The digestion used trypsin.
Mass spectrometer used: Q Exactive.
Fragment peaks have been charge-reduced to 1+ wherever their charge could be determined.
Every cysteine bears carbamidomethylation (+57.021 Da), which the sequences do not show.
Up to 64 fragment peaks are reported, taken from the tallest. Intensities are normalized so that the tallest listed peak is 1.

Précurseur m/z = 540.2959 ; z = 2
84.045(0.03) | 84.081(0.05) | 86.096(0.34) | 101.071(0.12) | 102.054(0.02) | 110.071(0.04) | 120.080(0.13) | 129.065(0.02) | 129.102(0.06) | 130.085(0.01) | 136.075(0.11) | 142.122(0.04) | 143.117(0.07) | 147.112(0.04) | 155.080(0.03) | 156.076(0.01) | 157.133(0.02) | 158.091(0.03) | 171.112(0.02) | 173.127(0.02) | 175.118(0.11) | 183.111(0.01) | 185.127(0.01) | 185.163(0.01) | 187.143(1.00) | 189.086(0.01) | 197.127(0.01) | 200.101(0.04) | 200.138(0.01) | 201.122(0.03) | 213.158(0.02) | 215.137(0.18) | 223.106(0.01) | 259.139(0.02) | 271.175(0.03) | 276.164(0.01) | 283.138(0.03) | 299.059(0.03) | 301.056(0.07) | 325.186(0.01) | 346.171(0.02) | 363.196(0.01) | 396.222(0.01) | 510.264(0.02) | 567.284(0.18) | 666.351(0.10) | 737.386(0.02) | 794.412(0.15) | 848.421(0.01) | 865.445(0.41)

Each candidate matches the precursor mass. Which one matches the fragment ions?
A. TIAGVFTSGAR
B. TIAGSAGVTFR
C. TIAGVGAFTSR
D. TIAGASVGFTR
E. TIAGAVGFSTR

E

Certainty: near certain, 99%
Assigned peaks: 187.14 (a2), 865.45 (y9), 86.10 (immonium L/I), 215.14 (b2), 567.28 (y5), 794.41 (y8), 120.08 (immonium F), 101.07 (int(AG-CO)), 175.12 (y1), 666.35 (y6), 143.12 (int(AV-CO)), 200.10 (int(AGA)), 158.09 (y1-NH3), 737.39 (y7), 510.26 (y4), 346.17 (y3-NH3), 129.07 (int(AG)), 157.13 (int(IA-CO)), 259.14 (y2-NH3), 171.11 (int(AV)), 185.13 (int(IA)), 363.20 (y3), 189.09 (int(ST)), 396.22 (b5-H2O), 276.16 (y2), 325.19 (b4-H2O), 197.13 (b2-H2O), 848.42 (y9-NH3)